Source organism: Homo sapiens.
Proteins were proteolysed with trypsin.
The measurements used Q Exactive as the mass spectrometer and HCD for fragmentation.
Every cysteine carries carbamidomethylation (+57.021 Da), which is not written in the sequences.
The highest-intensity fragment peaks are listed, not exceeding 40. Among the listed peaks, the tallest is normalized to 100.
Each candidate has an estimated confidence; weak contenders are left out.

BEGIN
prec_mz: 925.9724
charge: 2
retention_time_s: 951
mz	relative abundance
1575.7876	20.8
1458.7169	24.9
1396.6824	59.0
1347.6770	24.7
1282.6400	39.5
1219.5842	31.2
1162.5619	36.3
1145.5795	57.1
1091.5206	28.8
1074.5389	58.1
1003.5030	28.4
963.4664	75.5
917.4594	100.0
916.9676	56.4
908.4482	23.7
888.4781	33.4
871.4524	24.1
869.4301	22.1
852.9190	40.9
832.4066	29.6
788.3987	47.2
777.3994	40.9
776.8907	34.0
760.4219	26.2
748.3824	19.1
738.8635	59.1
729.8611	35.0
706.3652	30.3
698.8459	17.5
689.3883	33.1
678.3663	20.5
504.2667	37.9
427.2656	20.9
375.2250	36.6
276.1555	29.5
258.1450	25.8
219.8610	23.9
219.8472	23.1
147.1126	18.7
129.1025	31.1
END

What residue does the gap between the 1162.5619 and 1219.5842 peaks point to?
Gap of 57.0223 observed, consistent with residue mass 57.0215 for glycine (G).

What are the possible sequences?
LGQGVNHAADQAGKEVEK, 0.99

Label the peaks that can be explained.
917.4594 (precursor-NH3(2+)); 963.4664 (b10); 738.8635 (b15(2+)); 1396.6824 (y13); 1074.5389 (y10); 1145.5795 (y11); 916.9676 (precursor-H2O(2+)); 788.3987 (b16(2+)); 852.9190 (b17(2+)); 777.3994 (b8); 1282.6400 (y12); 504.2667 (y4); 375.2250 (y3); 1162.5619 (b12); 729.8611 (b15-H2O(2+)); 776.8907 (y15(2+)); 888.4781 (y8); 689.3883 (y6); 1219.5842 (b13); 129.1025 (y1-H2O); 706.3652 (b7); 832.4066 (y16-NH3(2+)); 276.1555 (y2); 1091.5206 (b11); 1003.5030 (y9); 760.4219 (y7); 258.1450 (y2-H2O); 1458.7169 (b15-H2O); 1347.6770 (b14); 871.4524 (y8-NH3); 869.4301 (y17(2+)); 1575.7876 (b16); 678.3663 (a7); 748.3824 (y14(2+)); 147.1126 (y1); 698.8459 (y13(2+))